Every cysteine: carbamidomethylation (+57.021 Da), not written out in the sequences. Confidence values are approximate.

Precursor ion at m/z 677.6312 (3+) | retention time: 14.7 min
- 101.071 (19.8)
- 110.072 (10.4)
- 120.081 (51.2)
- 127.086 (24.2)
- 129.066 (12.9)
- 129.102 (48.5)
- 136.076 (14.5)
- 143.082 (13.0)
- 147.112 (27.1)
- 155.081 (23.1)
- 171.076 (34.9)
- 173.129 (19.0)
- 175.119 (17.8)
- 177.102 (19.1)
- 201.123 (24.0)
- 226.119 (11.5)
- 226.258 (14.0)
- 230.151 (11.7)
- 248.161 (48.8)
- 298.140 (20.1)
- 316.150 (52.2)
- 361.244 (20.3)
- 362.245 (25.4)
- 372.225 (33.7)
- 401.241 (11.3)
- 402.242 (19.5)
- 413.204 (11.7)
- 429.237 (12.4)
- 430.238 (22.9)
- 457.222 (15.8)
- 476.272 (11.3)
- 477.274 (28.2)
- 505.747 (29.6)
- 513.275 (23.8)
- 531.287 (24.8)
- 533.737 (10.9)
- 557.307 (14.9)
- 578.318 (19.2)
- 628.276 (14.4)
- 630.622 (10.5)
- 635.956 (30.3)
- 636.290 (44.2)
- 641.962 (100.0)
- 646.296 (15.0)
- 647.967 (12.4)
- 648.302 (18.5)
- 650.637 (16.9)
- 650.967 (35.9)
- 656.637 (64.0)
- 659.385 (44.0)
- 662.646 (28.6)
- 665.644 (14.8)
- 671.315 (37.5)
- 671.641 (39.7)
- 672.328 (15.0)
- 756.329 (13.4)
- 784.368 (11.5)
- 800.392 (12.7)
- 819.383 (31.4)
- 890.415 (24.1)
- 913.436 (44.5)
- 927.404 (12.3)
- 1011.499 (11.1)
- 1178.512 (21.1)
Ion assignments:
147.112 y1 +K
819.383 y8
890.415 y9 +A
1178.512 y11 +CQ
201.123 b2 +LS
316.150 b3 +D
129.102 y1-H2O
298.140 b3-H2O
173.129 a2
101.071 imm. Q
136.076 imm. Y
Ranked matches:
* LSDAGM[Oxidation]YVCQAGDDAKADK (0.90)
Precursor error: -0.2 ppm
Matched intensity: 19%
Cleavages seen: 6 of 18
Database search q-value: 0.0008
Order taken from the database: L1-S2, A4-V8, C9-Q10, G12-D18

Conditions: Proteins were subjected to digestion with trypsin. Recorded on Orbitrap Exploris 480.